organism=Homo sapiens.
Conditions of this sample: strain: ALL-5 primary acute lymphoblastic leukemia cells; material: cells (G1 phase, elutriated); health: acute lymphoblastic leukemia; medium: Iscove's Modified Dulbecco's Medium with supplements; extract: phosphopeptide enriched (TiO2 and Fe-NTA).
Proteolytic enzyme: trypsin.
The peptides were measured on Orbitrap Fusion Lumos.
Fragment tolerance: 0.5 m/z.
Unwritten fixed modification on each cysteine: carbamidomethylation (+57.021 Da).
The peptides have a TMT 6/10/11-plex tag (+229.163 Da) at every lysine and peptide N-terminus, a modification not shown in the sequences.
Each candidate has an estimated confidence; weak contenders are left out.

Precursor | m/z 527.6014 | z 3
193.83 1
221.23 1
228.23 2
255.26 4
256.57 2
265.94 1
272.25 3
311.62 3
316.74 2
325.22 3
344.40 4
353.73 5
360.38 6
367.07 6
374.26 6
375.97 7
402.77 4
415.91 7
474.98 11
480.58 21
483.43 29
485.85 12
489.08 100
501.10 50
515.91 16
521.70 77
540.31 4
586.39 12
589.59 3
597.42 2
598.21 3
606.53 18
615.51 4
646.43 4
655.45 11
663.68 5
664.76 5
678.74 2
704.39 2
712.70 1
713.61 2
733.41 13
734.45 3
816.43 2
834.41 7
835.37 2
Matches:
#1 RS(ph)GHTFTVNPR (prob. 0.99)
Mods: phosphorylation on S2
Monoisotopic mass: 1579.7823 Da
Error: +0.0 ppm
Intensity explained: 53%
Bonds covered: 4 of 10
Protein: Phostensin (PPP1R18, Q6NYC8)
Location: 467-477
Organism: Homo sapiens
Observed mass: 1579.782 Da
Order taken from the database: R1-H4, T7-N9, P10-R11
Peak assignments: 272.25 y(2), 325.22 b(4)-98^2, 374.26 b(4)^2, 375.97 b(5)-98^2, 489.08 b(6)-18^2, 521.70 prec-18^3, 586.39 y(5), 606.53 b(9)-98^2, 655.45 b(9)^2, 733.41 y(6), 734.45 y(6) M+1, 834.41 y(7), 835.37 y(7) M+1